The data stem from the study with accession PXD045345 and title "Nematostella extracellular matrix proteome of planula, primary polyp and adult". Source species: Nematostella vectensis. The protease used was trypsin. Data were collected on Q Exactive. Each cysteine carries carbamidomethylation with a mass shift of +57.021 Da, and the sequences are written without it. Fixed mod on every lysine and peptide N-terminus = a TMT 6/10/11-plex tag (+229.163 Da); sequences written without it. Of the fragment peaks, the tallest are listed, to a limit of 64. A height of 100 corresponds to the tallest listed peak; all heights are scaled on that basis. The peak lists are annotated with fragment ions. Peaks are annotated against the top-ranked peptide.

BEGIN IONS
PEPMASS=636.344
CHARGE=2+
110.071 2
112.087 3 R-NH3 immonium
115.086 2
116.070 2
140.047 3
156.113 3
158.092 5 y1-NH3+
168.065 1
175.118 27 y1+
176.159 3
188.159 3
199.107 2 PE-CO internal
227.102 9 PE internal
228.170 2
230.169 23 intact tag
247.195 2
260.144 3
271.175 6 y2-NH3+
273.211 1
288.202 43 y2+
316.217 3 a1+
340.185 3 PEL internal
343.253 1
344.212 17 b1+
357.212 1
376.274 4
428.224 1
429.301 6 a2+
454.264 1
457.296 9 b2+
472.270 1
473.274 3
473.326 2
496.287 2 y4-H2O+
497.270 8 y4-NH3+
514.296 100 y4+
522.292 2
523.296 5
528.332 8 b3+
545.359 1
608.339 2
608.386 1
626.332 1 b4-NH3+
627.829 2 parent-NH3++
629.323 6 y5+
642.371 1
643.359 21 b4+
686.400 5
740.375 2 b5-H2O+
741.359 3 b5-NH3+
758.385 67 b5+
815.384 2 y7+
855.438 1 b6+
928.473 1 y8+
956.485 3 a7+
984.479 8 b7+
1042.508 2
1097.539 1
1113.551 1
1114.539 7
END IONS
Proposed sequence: NLADDPELR
How sure: 99%
Other contenders: none
PTMs: only the fixed ones
Theoretical neutral mass: 1270.6720 Da
Explained intensity: 85%
Cleavages seen: 8 of 8
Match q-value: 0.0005
Stretches of unproven order: none